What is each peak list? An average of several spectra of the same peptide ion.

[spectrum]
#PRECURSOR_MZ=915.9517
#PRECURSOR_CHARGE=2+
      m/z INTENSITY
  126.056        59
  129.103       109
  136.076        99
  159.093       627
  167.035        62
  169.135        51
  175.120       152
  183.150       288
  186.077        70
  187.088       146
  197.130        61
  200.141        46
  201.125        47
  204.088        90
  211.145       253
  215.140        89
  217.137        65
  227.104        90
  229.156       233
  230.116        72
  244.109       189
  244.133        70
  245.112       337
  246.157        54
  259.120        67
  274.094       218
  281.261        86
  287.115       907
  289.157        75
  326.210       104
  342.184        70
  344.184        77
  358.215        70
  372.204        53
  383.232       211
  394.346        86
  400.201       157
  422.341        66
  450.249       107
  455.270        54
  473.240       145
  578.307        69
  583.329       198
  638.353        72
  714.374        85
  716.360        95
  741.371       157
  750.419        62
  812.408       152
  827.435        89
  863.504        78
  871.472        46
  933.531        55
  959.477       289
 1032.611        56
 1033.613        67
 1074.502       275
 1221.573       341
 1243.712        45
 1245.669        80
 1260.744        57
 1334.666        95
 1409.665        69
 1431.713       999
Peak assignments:
175.120: y1+ +R
246.157: y2+ +A
450.249: y4+ +GF
578.307: y5+ +Q
741.371: y6+ +Y
812.408: y7+ +A
959.477: y8+ +F
1074.502: y9+ +D
1221.573: y10+ +F
1334.666: y11+ +L
1431.713: y12+ +P
716.360: y12++
287.115: b2+ +(+43.01)-GW
400.201: b3+ +L
259.120: a2+
372.204: a3+
183.150: int. LP-CO
211.145: int. LP
358.215: int. PLF
473.240: int. PLFD
136.076: imm(Y)
159.093: imm(W)
First choice: (+43.01)-GWLPLFDFAYQGFAR
Probability correct: 99%
Elemental formula: C90H119N21O21
Theoretical neutral mass: 1829.8889 Da
Intensity explained: 58%
Backbone bonds with an ion: 12 of 14
From protein: Aspartate aminotransferase (aspC, P00509)

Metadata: The sample originates from Escherichia coli. MS/MS fragmentation: HCD.